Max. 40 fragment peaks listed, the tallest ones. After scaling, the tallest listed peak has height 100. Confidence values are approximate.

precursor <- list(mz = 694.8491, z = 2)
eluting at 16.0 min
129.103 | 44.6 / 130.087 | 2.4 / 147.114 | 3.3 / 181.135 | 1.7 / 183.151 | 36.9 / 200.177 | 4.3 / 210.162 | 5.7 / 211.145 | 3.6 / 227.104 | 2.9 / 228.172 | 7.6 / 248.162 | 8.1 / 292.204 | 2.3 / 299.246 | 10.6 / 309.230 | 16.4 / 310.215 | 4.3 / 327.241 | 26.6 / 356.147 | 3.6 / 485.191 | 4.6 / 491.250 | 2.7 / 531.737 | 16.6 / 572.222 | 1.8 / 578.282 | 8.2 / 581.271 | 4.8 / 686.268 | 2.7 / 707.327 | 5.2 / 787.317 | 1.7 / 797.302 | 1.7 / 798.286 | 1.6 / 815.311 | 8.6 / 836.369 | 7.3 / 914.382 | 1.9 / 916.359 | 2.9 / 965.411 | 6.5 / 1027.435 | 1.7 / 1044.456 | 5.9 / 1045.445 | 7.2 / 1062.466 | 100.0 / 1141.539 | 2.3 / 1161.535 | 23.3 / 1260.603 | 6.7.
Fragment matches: 147.114 [y1], 248.162 [y2], 491.250 [y4], 578.282 [y5], 707.327 [y6], 836.369 [y7], 965.411 [y8], 1062.466 [y9], 531.737 [y9 2+], 1161.535 [y10], 581.271 [y10 2+], 1260.603 [y11], 228.172 [b2], 327.241 [b3], 1141.539 [b10], 129.103 [y1-H2O], 130.087 [y1-NH3], 1044.456 [y9-H2O], 1045.445 [y9-NH3], 210.162 [b2-H2O], 211.145 [b2-NH3], 309.230 [b3-H2O], 310.215 [b3-NH3], 200.177 [a2], 299.246 [a3], 227.104 [internal PE], 356.147 [internal PEE], 485.191 [internal PEEE], 572.222 [internal PEEES], 686.268 [internal PEEESN]
Potential peptides:
* KVVPEEESNETK - high
Elemental formula: C58H97N15O24; Precursor mass error: +0.4 ppm; Intensity explained: 85%; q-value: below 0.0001; Precursor neutral mass: 1387.684 Da

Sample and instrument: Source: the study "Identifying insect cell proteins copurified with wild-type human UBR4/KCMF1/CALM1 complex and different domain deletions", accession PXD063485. The sample was sourced from Trichoplusia ni. Sample details: strain: High Five cells; material: purified recombinant human UBR4/KCMF1/CALM1 complex with copurified insect proteins; extract: HisTrap affinity and size-exclusion purification. Proteins were proteolysed with trypsin. Recorded with HCD fragmentation (instrument: Orbitrap Exploris 480).